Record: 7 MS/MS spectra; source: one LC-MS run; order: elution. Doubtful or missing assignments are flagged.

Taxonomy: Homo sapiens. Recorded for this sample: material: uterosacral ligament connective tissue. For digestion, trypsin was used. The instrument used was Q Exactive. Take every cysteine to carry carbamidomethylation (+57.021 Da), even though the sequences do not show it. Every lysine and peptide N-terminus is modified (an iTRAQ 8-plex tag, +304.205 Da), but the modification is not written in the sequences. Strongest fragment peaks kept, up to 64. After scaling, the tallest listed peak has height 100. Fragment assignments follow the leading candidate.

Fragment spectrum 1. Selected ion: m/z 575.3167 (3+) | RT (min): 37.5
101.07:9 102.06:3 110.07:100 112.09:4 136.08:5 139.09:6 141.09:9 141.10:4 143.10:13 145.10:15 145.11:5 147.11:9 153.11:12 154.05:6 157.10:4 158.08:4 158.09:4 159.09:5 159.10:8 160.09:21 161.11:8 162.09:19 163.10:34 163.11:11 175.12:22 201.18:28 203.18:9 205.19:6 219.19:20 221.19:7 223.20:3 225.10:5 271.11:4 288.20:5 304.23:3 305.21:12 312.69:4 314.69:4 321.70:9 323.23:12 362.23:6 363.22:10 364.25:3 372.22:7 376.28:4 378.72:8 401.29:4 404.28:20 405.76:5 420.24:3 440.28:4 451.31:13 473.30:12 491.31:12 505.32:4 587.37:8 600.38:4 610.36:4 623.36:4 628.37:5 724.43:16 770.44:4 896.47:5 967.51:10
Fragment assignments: Imm-H (110.07), y1 (175.12), b1 (404.28), y5 (724.43), b2-18 (473.30), b2 (491.31), y8 (967.51), Imm-Q (101.07), y4 (587.37), b4^2 (378.72), y7 (896.47), b3 (628.37), y2 (288.20), Imm-W (159.09), y3 (401.29), b3^2 (314.69), a1 (376.28), y1-17 (158.09), Imm-R-17 (112.09), b3-18 (610.36), a3 (600.38), y6^2 (420.24)
First choice: VSHQAGDHWLIR picked at isotope +1 (0.99)
Explained intensity: 41%; From protein: Major vault protein (MVP, Q14764); Residues whose order the peaks leave open: none

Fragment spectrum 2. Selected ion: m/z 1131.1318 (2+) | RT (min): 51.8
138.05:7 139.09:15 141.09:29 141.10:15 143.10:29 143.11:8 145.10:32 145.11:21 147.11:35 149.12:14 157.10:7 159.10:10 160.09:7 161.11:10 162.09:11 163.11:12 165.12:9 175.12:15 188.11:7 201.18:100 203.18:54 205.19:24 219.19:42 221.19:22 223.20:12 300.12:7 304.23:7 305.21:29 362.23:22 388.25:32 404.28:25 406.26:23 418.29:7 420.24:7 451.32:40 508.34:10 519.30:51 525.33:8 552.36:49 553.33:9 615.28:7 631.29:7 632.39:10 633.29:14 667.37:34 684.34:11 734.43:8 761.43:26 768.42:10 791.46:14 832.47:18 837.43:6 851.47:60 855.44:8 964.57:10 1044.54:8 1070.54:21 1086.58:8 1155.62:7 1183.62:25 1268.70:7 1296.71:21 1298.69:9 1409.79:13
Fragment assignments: y5 (851.47), y2 (552.36), y1 (451.32), b3 (667.37), tag ion (305.21), b9 (1183.62), b1 (406.26), b10 (1296.71), b8 (1070.54), b11 (1409.79), y6 (964.57), b4 (768.42), b2 (553.33), b5 (855.44), a2 (525.33), a9 (1155.62), PSD internal (300.12), a10 (1268.70), b5-18 (837.43)
First choice: TFNTSTGGLLLPSDTK picked at isotope +1 (0.99)
Explained intensity: 31%; From protein: X-ray repair cross-complementing protein 6 (XRCC6, P12956); Residues whose order the peaks leave open: T6-G8, P12-D14

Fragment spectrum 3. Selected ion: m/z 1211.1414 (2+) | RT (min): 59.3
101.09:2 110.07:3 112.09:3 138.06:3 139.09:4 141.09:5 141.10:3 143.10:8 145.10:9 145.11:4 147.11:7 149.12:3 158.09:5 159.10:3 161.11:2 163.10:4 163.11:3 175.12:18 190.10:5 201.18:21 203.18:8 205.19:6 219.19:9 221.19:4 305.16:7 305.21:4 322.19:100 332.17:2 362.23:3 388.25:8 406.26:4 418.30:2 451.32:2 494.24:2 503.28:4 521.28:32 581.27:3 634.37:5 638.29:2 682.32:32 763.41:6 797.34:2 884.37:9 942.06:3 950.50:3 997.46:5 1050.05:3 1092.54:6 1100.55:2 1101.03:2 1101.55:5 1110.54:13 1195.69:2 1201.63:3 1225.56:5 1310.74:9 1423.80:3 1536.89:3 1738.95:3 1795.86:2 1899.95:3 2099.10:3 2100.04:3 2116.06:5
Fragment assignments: y2 (322.19), y6 (682.32), b2 (521.28), y1 (175.12), y10 (1110.54), b6 (1310.74), y8 (884.37), y2-17 (305.16), y10-18 (1092.54), b4 (763.41), y9 (997.46), y1-17 (158.09), b3 (634.37), y11 (1225.56), b2-18 (503.28), b1 (406.26), b14 (2099.10), b10 (1738.95), Imm-R-17 (112.09), p-18^2 (1201.63), b14^2 (1050.05), y5 (581.27), y14^2 (950.50), b7 (1423.80), b8 (1536.89), y7 (797.34), y4 (494.24), b5 (1195.69)
First choice: TDLEKDIISDTSGDFR picked at isotope +1 (0.99)
Explained intensity: 64%; Residues whose order the peaks leave open: G13-D14

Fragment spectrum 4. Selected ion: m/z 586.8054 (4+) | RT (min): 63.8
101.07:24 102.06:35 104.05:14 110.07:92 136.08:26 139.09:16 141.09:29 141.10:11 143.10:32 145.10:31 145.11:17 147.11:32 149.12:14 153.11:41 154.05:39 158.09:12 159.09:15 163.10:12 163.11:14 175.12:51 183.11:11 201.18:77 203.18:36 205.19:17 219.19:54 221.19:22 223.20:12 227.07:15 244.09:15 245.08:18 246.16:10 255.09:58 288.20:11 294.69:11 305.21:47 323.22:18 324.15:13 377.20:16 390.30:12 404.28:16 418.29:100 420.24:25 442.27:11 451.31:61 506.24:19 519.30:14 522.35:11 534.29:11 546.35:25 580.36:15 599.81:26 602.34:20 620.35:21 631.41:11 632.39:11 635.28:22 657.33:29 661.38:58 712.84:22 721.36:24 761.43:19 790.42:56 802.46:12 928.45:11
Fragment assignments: b1 (418.29), b3 (661.38), b4 (790.42), y1 (175.12), tag ion (305.21), Imm-E (102.06), y8^2 (657.33), y7^2 (599.81), b2 (546.35), Imm-Q (101.07), y9^2 (721.36), y5 (635.28), y9-17^2 (712.84), y4 (506.24), y3 (377.20), Imm-M (104.05), a1 (390.30), y1-17 (158.09), y6^2 (534.29), y2 (246.16)
First choice: LQDEIQN[+0.9840]MKEEMAR (0.90); or LQDEIQ[+0.9840]NMKEEMAR (0.05)
Explained intensity: 36%; From protein: Vimentin (VIM, P08670); Residues whose order the peaks leave open: none

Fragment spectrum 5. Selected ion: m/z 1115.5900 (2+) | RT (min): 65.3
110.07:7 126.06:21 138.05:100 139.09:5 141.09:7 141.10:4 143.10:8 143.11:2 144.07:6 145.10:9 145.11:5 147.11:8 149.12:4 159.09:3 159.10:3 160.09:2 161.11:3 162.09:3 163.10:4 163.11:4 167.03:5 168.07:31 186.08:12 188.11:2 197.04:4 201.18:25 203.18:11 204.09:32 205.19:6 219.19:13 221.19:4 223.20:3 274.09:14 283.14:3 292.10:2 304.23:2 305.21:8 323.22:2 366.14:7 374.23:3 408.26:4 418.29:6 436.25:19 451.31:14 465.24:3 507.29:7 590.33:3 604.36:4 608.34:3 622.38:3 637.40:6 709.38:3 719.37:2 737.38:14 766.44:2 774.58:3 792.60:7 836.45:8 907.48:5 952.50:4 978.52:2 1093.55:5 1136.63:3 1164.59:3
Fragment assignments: b1 (436.25), b4 (737.38), y1 (451.31), tag ion (305.21), b5 (836.45), b2 (507.29), y2 (637.40), b8 (1093.55), b6 (907.48), a1 (408.26), y5 (952.50), Imm-W (159.09), b3-18 (590.33), b3 (608.34), b9 (1164.59), a4 (709.38), y7 (1136.63), y3 (766.44), b4-18 (719.37), b7 (978.52)
First choice: MATEVAADALGEEWK picked at isotope +1 (0.99)
Explained intensity: 22%; From protein: Small ribosomal subunit protein eS6 (RPS6, P62753); Residues whose order the peaks leave open: G11-E12

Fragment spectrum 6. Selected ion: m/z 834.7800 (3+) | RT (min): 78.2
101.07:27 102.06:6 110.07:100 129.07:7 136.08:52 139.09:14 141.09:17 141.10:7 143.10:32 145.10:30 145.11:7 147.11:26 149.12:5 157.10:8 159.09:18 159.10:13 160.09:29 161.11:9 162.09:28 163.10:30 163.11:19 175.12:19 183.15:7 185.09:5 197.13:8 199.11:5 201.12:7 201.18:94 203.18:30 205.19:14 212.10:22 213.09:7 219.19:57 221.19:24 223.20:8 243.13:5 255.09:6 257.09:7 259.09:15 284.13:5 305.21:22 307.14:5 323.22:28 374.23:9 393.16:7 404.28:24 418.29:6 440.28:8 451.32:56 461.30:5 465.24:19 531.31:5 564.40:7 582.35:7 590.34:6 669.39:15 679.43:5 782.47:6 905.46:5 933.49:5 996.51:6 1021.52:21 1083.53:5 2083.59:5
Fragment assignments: Imm-H (110.07), y1 (451.32), Imm-Y (136.08), y3 (669.39), y2 (582.35), y4 (782.47), Imm-E (102.06)
First choice: EVEHFSRYSPSPLSMK (0.25); or TMQNLEIELQ[+0.9840]SQLSMK (0.20); or TMQNLEIELQSQ[+0.9840]LSMK (0.10); or TMQNLEIELQSQLSMK picked at isotope +1 (0.05)

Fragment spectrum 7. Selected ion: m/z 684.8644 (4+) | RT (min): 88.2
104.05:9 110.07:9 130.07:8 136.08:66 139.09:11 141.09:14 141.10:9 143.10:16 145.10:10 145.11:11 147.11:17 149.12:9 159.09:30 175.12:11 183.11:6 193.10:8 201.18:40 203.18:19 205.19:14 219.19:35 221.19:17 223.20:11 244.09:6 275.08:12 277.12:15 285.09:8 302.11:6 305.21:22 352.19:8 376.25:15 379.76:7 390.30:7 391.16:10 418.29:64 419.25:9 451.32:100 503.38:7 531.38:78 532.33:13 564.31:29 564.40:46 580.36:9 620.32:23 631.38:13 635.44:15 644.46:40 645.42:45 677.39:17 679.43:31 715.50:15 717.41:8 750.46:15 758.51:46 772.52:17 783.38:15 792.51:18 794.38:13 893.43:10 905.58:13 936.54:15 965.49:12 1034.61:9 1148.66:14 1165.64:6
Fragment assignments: y1 (451.32), b2 (531.38), Imm-Y (136.08), b1 (418.29), y2 (564.40), b3 (644.46), Imm-W (159.09), tag ion (305.21), b5 (772.52), y4 (750.46), y3 (635.44), y5 (936.54), b4 (715.50), NC internal (275.08), a2 (503.38), a1 (390.30), WD internal (302.11), b8 (1165.64)
First choice: LLLAGYDDFNCNVWDALK picked at isotope +1 (0.95)
Explained intensity: 45%; From protein: Guanine nucleotide-binding protein G(I)/G(S)/G(T) subunit beta-1 (GNB1, P62873); Residues whose order the peaks leave open: Y6-D8, F9-V13